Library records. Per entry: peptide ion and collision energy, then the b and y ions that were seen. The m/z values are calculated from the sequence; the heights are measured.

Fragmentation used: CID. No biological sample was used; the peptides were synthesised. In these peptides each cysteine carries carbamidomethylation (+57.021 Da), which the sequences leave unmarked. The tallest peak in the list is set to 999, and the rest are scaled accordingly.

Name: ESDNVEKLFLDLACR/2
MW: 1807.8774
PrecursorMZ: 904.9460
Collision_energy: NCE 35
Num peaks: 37
332.109 6 b3
335.150 54 y2
406.187 95 y3
446.152 27 b4
458.225 11 b8(2+)
504.271 15 y8(2+)
519.271 790 y4
545.220 92 b5
568.318 32 y9(2+)
588.301 8 b10(2+)
632.840 42 y10(2+)
634.298 313 y5
645.814 13 b11(2+)
674.263 91 b6
682.374 56 y11(2+)
702.356 11 b12(2+)
737.875 14 b13(2+)
739.395 568 y12(2+)
747.382 473 y6
796.909 188 y13(2+)
802.358 64 b7
840.425 307 y14(2+)
894.450 847 y7
915.442 173 b8
1007.534 999 y8
1062.510 126 b9
1135.629 572 y9
1175.594 99 b10
1264.672 610 y10
1290.621 374 b11
1363.740 69 y11
1403.705 54 b12
1474.742 43 b13
1477.783 18 y12
1592.810 2 y13
1634.773 26 b14
1679.842 1 y14

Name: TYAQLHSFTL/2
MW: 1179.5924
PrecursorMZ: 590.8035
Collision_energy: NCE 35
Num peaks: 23
233.150 166 y2
265.118 167 b2
302.658 8 y5(2+)
336.155 56 b3
359.200 8 y6(2+)
380.218 22 y3
401.198 16 b7(2+)
423.229 19 y7(2+)
464.214 48 b4
467.250 50 y4
474.732 101 b8(2+)
525.256 999 b9(2+)
540.280 52 y9(2+)
577.298 49 b5
604.309 118 y5
714.357 88 b6
717.393 120 y6
801.389 30 b7
845.452 102 y7
916.489 570 y8
948.457 366 b8
1049.505 174 b9
1079.552 4 y9

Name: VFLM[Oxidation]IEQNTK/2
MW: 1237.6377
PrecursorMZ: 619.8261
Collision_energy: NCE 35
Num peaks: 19
247.144 205 b2
248.160 65 y2
310.156 3 y5(2+)
360.228 118 b3
362.203 125 y3
440.216 40 y7(2+)
490.262 192 y4
496.758 999 y8(2+)
507.264 321 b4
570.292 265 y9(2+)
620.348 1 b5
732.389 564 y6
749.390 126 b6
877.449 89 b7
879.424 504 y7
991.492 66 b8
992.508 535 y8
1092.539 65 b9
1139.577 20 y9